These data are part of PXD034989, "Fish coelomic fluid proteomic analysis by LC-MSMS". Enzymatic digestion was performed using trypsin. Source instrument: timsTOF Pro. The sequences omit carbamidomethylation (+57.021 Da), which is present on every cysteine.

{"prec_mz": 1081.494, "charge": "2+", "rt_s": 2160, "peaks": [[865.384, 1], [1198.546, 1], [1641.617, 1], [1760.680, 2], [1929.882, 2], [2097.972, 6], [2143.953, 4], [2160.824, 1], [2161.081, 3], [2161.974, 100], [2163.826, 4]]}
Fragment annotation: 1929.88 -> y17; 2161.97 -> precursor
First choice: MTPM(ox)M(ox)PDSVEANKDIEPPK
Probability: 0.40
Other candidates: M(ox)TPM(ox)MPDSVEANKDIEPPK (0.10); M(ox)TPMM(ox)PDSVEANKDIEPPK (0.10)
The peaks do not settle the modification site.